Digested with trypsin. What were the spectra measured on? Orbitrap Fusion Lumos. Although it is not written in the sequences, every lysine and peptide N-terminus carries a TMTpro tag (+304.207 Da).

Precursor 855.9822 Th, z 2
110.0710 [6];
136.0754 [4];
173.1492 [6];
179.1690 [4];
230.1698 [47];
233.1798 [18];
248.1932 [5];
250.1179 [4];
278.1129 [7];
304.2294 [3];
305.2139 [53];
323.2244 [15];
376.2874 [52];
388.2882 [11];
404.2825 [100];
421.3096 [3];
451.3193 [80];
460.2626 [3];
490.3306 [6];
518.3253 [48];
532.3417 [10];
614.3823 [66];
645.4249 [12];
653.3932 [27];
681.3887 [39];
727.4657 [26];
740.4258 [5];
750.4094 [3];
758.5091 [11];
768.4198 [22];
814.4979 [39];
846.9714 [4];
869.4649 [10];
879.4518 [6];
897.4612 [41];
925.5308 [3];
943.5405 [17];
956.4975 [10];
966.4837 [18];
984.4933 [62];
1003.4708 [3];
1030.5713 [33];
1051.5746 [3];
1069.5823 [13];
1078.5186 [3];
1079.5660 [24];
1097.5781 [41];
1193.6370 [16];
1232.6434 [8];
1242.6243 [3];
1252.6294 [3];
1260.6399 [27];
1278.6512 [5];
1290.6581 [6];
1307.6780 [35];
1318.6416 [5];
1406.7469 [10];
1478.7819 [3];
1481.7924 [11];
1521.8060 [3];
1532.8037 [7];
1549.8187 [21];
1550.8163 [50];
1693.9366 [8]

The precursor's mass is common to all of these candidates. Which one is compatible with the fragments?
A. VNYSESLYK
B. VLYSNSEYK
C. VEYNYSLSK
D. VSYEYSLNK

Best fit: A

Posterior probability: 0.99
Identified fragments:
imm Y	136.0754
internal-NY-CO	250.1179
internal-NY	278.1129
cleaved tag	305.2139
a1	376.2874
b1	404.2825
y1	451.3193
a2	490.3306
b2	518.3253
y2	614.3823
a3	653.3932
b3	681.3887
y3	727.4657
a4	740.4258
b4-H2O	750.4094
b4	768.4198
y4	814.4979
p-H2O^2	846.9714
a5	869.4649
b5-H2O	879.4518
b5	897.4612
y5-H2O	925.5308
y5	943.5405
a6	956.4975
b6-H2O	966.4837
b6	984.4933
y6	1030.5713
a7	1069.5823
b7-H2O	1079.5660
b7	1097.5781
y7	1193.6370
a8	1232.6434
b8-H2O	1242.6243
b8	1260.6399
y8-NH3	1290.6581
y8	1307.6780